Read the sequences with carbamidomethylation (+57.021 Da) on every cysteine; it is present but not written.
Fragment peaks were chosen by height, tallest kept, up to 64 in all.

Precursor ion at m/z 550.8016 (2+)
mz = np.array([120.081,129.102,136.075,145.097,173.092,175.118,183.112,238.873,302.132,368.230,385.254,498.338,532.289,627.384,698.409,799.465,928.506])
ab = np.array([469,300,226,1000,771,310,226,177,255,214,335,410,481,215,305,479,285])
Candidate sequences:
#1 TAETAELPLR, probability 99%
Chemical formula: C47H81N13O17; Intensity explained: 66%; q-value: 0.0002; Protein's organism: Aspergillus fumigatus; Order not fixed by the main ion series: T1-A2, T4-A5, P8-L9
Peak annotations:
- a2, 145.10
- b2, 173.09
- y1, 175.12
- b3, 302.13
- y3-NH3, 368.23
- y3, 385.25
- y4, 498.34
- y5, 627.38
- y7, 799.47
- y8, 928.51

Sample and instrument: The sample derives from Aspergillus fumigatus CEA10. Experimental condition: strain: CEA10; extract: SDS buffer extract. The digest was prepared with trypsin. Spectrometer: Q Exactive HF.